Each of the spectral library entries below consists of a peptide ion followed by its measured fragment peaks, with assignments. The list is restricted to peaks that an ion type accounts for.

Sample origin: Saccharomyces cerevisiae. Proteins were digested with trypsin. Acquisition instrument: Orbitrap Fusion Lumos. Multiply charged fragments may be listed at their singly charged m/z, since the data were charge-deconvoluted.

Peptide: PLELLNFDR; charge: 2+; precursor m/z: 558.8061
BEGIN PEAKS
183.1496,46 "a2"
211.1446,22 "b2"
215.1396,2 "internal LE-28"
243.1346,4 "internal LE"
273.1201,1 "y2-17"
290.1468,1 "y2"
312.1919,1 "a3"
340.1876,21 "b3"
356.2195,2 "internal LEL"
420.1890,2 "y3-17"
425.2772,2 "a4"
437.2153,4 "y3"
453.2721,8 "b4"
534.2322,3 "y4-17"
538.3618,1 "a5"
551.2590,18 "y4"
566.3565,1 "b5"
647.3169,2 "y5-17"
664.3432,30 "y5"
760.4010,1 "y6-17"
777.4269,41 "y6"
888.4591,9 "y7-18"
889.4490,3 "y7-17"
906.4694,100 "y7"
1002.5286,1 "y8-17"
1019.5537,52 "y8"
1116.6079,12 "p"
END PEAKS
Match confidence: very strong, 99%

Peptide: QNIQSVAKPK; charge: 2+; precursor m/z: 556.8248
BEGIN PEAKS
226.0825,22 "b2-17"
243.1084,19 "b2"
244.1659,83 "y2"
315.2032,88 "y6(2+)"
356.1947,19 "b3"
542.3654,25 "y5"
547.8203,100 "p-18(2+)"
548.3121,57 "p-17(2+)"
629.3992,41 "y6"
757.4559,46 "y7"
851.4753,28 "b8-18"
870.5394,47 "y8"
END PEAKS
Match confidence: very strong, 99%